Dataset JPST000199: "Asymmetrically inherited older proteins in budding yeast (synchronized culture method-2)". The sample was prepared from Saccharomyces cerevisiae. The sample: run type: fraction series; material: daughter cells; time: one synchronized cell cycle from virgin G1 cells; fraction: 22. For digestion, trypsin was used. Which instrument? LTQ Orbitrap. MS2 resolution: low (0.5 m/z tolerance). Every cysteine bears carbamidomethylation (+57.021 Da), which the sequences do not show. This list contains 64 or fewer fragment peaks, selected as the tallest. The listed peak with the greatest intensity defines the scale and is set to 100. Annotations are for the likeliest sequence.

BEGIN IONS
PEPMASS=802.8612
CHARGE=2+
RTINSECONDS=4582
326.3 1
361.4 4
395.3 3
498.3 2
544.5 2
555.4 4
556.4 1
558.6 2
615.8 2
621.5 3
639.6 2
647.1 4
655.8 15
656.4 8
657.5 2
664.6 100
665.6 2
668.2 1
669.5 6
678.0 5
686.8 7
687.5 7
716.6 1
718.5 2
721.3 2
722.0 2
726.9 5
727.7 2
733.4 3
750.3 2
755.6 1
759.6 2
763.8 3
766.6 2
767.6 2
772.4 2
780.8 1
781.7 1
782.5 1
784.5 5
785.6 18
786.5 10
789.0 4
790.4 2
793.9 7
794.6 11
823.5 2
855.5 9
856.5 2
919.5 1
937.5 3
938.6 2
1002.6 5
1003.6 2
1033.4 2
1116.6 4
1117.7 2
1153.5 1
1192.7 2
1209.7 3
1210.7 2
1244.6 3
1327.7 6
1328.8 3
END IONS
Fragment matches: 361.4 (y2 +WR), 555.4 (y4 +GH), 669.5 (y5 +N), 855.5 (y6 +W), 1002.6 (y7 +F), 1116.6 (y8 +N), 1327.7 (y10 +PN), 664.6 (y10(2+)), 1244.6 (b10), 733.4 (b6-NH3), 793.9 (p-H2O(2+)), 556.4 (y4 isotope), 856.5 (y6 isotope), 1003.6 (y7 isotope), 1117.7 (y8 isotope), 1328.8 (y10 isotope)
Likeliest peptide: YNPNNFWNGHWR, very strong
Molecular formula: C75H93N23O18
Error: +0.6 ppm
Explained intensity: 49%
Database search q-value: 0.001
Source protein: F-actin-capping protein subunit alpha (CAP1, P28495)
Measured neutral mass: 1603.708 Da